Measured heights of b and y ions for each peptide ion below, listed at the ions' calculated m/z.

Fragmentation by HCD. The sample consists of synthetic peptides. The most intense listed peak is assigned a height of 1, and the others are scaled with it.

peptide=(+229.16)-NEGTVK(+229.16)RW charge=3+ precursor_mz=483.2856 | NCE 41
205.097	0.03 y1
344.213	0.36 b1
361.198	0.08 y2
409.266	0.03 y4++
459.790	0.08 y5++
473.256	0.46 b2
488.301	0.17 y6++
544.329	0.51 b6++
552.822	1.00 y7++
631.325	0.54 b4
730.393	0.17 b5
918.572	0.03 y5
975.594	0.03 y6
1104.636	0.03 y7

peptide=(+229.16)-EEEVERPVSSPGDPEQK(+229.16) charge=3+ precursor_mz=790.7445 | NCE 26
359.213	0.07 b1
365.718	0.03 y4++
376.276	0.12 y1
488.255	0.06 b2
500.269	0.04 y7++
501.259	0.10 b6++
504.334	0.14 y2
599.319	0.01 b8++
617.298	0.11 b3
633.377	0.04 y3
642.835	0.02 b9++
686.351	0.04 b10++
716.366	0.09 b4
730.430	0.87 y4
763.412	0.05 y12++
820.902	1.00 b13++
845.409	0.09 b5
877.468	0.02 y14++
902.478	0.02 y6
933.950	0.03 b15++
941.989	0.02 y15++
997.979	0.02 b16++
999.531	0.08 y7
1001.510	0.03 b6
1006.510	0.03 y16++
1086.563	0.02 y8
1098.563	0.04 b7
1173.595	0.02 y9
1369.716	0.03 y11
1371.695	0.02 b10
1640.797	0.08 b13

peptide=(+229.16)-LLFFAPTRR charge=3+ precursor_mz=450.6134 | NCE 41
166.114	0.01 y2++
175.119	0.56 y1
265.164	0.16 y4++
300.682	0.06 y5++
331.220	0.03 y2
343.254	0.62 b1
374.217	0.05 y6++
432.268	0.03 y3
447.751	0.05 y7++
456.338	1.00 b2
504.293	0.05 y8++
529.320	0.15 y4
600.358	0.05 y5
603.407	0.62 b3
747.426	0.04 y6
750.475	0.12 b4
821.512	0.03 b5
894.494	0.02 y7

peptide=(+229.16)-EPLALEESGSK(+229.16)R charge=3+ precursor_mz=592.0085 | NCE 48
175.119	0.45 y1
266.692	0.02 y2++
338.719	0.03 y4++
359.213	1.00 b1
382.235	0.20 y5++
446.756	0.06 y6++
456.266	0.31 b2
511.277	0.02 y7++
532.377	0.02 y2
567.819	0.02 y8++
569.350	0.38 b3
603.338	0.03 y9++
640.387	0.40 b4
659.880	0.03 y10++
676.430	0.03 y4
708.406	0.06 y11++
753.471	0.08 b5
763.462	0.07 y5
882.513	0.03 b6
892.505	0.05 y6
1021.548	0.06 y7
1134.632	0.04 y8
1205.669	0.05 y9
1242.641	0.02 b10
1318.753	0.02 y10